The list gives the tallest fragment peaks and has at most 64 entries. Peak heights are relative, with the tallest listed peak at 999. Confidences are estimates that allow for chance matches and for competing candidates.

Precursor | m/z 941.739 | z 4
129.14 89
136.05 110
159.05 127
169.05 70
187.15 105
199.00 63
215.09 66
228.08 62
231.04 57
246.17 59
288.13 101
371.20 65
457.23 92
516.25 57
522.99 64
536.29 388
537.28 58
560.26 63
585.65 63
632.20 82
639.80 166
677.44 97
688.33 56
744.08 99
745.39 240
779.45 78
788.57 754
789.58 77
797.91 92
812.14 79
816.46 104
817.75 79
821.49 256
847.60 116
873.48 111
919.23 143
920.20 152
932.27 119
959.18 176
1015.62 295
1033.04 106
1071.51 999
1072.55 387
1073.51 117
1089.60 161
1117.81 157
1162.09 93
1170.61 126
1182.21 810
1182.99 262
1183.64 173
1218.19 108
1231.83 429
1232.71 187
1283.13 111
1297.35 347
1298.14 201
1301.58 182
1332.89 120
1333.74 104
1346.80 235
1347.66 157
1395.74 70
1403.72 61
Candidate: no confident match
Precursor neutral mass: 3762.927 Da

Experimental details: Protease for the digest: trypsin. Peptides were fragmented with HCD and the spectra were recorded on Orbitrap Fusion. Fragment m/z values are accurate only to about 0.5.